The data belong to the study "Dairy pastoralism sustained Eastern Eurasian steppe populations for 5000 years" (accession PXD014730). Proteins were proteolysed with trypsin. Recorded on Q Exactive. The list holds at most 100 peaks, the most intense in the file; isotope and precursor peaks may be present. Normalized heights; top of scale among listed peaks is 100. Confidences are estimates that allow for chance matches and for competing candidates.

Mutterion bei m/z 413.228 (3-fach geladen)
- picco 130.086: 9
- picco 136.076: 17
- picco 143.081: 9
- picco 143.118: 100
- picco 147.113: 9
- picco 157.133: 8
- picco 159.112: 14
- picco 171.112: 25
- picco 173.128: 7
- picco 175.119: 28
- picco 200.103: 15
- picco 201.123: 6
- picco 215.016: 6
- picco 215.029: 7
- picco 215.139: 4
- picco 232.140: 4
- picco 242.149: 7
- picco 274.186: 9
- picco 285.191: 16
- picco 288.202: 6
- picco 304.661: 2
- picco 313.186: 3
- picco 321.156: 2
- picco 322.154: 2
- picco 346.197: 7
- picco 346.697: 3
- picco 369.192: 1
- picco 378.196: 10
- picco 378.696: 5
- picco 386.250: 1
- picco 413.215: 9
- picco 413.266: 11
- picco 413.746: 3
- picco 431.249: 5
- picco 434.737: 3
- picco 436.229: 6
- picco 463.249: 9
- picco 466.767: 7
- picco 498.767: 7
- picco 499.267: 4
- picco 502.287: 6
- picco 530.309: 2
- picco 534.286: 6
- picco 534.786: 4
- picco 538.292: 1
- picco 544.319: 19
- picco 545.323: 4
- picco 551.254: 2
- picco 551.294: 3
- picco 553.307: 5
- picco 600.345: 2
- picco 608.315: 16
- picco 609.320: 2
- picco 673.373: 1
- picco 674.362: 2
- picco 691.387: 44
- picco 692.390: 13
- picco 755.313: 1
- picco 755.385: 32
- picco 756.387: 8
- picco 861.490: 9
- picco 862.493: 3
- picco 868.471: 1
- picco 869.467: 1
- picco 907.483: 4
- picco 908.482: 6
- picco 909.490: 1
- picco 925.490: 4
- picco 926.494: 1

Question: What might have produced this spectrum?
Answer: AVAAGIFGTKM[Oxidation]R
Chance of being right: 0.99

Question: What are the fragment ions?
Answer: y1 +R at 175.119, y2 +M[Oxidation] at 322.154, y4 +TK at 551.294, y5 +G at 608.315, y5 2+ at 304.661, y6 +F at 755.385, y6 2+ at 378.196, y7 +I at 868.471, y7 2+ at 434.737, y8 +G at 925.490, y8 2+ at 463.249, y9 2+ +A at 498.767, y10 2+ +A at 534.286, b2 +AV at 171.112, b3 +A at 242.149, b4 +A at 313.186, y3-CH4SO at 386.250, y5-CH4SO at 544.319, y6-CH4SO at 691.387, y6-CH4SO 2+ at 346.197, y6-H2O 2+ at 369.192, y8-CH4SO at 861.490, y8-H2O at 907.483, y8-CH4SO 2+ at 431.249, y9-CH4SO 2+ at 466.767, y10-CH4SO 2+ at 502.287, a2 at 143.118, a4 at 285.191, internal-AA at 143.081, internal-AAG at 200.103, y6-CH4SO 2+ isotope at 346.697, y6 2+ isotope at 378.696, y9 2+ isotope at 499.267, y10 2+ isotope at 534.786, y5-CH4SO isotope at 545.323, y5 isotope at 609.320, y6-CH4SO isotope at 692.390, y6 isotope at 756.387, y8-CH4SO isotope at 862.493, y8 isotope at 926.494

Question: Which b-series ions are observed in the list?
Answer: b2, b3 and b4.

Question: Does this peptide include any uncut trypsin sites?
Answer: The missed-cleavage count is 1, with no cut after K10.

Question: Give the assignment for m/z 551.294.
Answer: The identity of the m/z 551.294 peak is y4: the last 4 residues (TKMR), charge 1+.